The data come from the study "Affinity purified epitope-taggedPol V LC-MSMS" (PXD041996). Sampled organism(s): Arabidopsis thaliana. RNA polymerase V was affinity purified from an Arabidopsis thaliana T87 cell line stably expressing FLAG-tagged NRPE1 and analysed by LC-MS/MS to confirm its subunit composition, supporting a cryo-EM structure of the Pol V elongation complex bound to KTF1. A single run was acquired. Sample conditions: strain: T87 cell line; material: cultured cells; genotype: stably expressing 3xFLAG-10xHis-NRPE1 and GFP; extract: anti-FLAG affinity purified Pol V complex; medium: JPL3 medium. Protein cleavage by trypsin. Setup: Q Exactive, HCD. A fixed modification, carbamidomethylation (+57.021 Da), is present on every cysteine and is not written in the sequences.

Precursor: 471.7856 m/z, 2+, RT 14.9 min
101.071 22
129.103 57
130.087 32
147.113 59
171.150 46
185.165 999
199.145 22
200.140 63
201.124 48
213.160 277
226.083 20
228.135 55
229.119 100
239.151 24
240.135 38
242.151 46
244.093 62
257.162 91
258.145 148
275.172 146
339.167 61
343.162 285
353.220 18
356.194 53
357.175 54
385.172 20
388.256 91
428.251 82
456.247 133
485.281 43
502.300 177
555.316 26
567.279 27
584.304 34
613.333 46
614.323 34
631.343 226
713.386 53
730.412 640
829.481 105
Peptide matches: {"LVVENLQK": "very high"}
Mods: none
Chemical formula: C42H75N11O13
Monoisotopic mass: 941.5546 Da
Precursor error: +2.2 ppm
Intensity explained: 93%
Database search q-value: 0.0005
What each peak is: 101.071 -> immonium Q | 129.103 -> y1-H2O | 130.087 -> y1-NH3 | 147.113 -> y1 | 171.150 -> internal VV-CO | 185.165 -> a2 | 199.145 -> internal VV | 200.140 -> internal NL-CO | 201.124 -> internal VE-CO | 213.160 -> b2 | 226.083 -> internal EN-H2O | 228.135 -> internal NL | 229.119 -> internal VE | 242.151 -> internal LQ | 244.093 -> internal EN | 257.162 -> y2-H2O | 258.145 -> y2-NH3 | 275.172 -> y2 | 339.167 -> internal ENL-H2O | 343.162 -> internal VEN | 356.194 -> internal NLQ | 357.175 -> internal ENL | 388.256 -> y3 | 456.247 -> internal VENL | 502.300 -> y4 | 555.316 -> b5 | 613.333 -> y5-H2O | 631.343 -> y5 | 713.386 -> y6-NH3 | 730.412 -> y6 | 829.481 -> y7